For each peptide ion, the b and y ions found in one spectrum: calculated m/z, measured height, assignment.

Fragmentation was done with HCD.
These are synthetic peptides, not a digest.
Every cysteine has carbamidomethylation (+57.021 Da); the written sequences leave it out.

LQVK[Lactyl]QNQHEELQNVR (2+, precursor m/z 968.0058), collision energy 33
(175.119,12) [y1]
(242.150,100) [b2]
(274.187,5) [y2]
(341.218,12) [b3]
(388.230,8) [y3]
(456.251,3) [b7^2+]
(516.289,11) [y4]
(541.334,6) [b4]
(629.373,12) [y5]
(669.393,3) [b5]
(758.416,17) [y6]
(783.436,3) [b6]
(797.900,18) [y12^2+]
(847.434,18) [y13^2+]
(887.458,24) [y7]
(911.464,4) [y14^2+]
(1024.517,32) [y8]
(1152.576,13) [y9]
(1266.619,33) [y10]
(1306.639,4) [b10]
(1394.677,24) [y11]
(1594.793,14) [y12]
(1693.862,7) [y13]

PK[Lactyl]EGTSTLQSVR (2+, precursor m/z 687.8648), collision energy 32
(175.119,26) [y1]
(274.187,3) [y2]
(298.176,81) [b2]
(361.219,16) [y3]
(387.187,5) [b7^2+]
(427.219,28) [b3]
(446.248,1) [y8^2+]
(474.759,1) [y9^2+]
(484.240,1) [b4]
(489.278,9) [y4]
(539.280,1) [y10^2+]
(585.288,8) [b5]
(602.362,8) [y5]
(639.338,14) [y11^2+]
(672.320,1) [b6]
(703.410,6) [y6]
(790.442,24) [y7]
(891.489,8) [y8]
(948.511,61) [y9]
(1014.510,2) [b9]
(1077.553,100) [y10]
(1277.670,25) [y11]

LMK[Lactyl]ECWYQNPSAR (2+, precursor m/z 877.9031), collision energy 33
(175.119,92) [y1]
(430.241,82) [y4]
(445.248,44) [b3]
(544.284,46) [y5]
(672.342,56) [y6]
(835.406,100) [y7]
(1021.485,60) [y8]

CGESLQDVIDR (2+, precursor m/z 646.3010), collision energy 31
(175.119,100) [y1]
(218.059,32) [b2]
(290.146,27) [y2]
(347.102,32) [b3]
(403.230,30) [y3]
(434.134,14) [b4]
(502.298,18) [y4]
(547.218,6) [b5]
(566.286,2) [y10^2+]
(617.325,48) [y5]
(745.384,41) [y6]
(858.468,7) [y7]
(889.372,5) [b8]
(945.500,30) [y8]
(1002.456,7) [b9]

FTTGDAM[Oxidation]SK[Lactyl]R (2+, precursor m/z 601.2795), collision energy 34
(175.119,19) [y1]
(249.123,30) [b2]
(340.673,4) [y5^2+]
(375.235,7) [y2]
(398.187,3) [y6^2+]
(426.698,5) [y7^2+]
(462.267,41) [y3]
(477.221,15) [y8^2+]
(527.745,2) [y9^2+]
(609.302,28) [y4]
(680.340,54) [y5]
(795.367,31) [y6]
(852.388,82) [y7]
(953.436,100) [y8]
(1054.483,21) [y9]

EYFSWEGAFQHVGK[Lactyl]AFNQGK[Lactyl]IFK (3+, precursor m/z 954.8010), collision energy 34
(147.113,34) [y1]
(293.113,100) [b2]
(294.181,90) [y2]
(407.265,34) [y3]
(440.182,13) [b3]
(607.381,14) [y4]
(664.403,35) [y5]
(792.461,11) [y6]
(809.441,23) [y13^2+]
(873.470,8) [y14^2+]
(906.504,20) [y7]
(1011.034,28) [y17^2+]
(1053.573,32) [y8]
(1075.555,34) [y18^2+]
(1124.610,44) [y9]
(1168.595,14) [y19^2+]
(1212.111,16) [y20^2+]
(1285.645,9) [y21^2+]
(1324.726,17) [y10]
(1358.645,9) [b22^2+]
(1381.747,96) [y11]
(1480.816,43) [y12]
(1617.875,24) [y13]

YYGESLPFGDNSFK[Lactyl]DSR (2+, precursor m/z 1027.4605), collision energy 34
(175.119,12) [y1]
(262.151,70) [y2]
(327.134,20) [b2]
(377.178,6) [y3]
(384.155,10) [b3]
(577.294,5) [y4]
(600.230,3) [b5]
(671.307,5) [y11^2+]
(713.314,2) [b6]
(724.362,8) [y5]
(811.394,7) [y6]
(925.437,36) [y7]
(1040.464,5) [y8]
(1097.486,19) [y9]
(1244.554,13) [y10]
(1341.607,100) [y11]
(1454.691,6) [y12]
(1541.723,9) [y13]
(1727.787,3) [y15]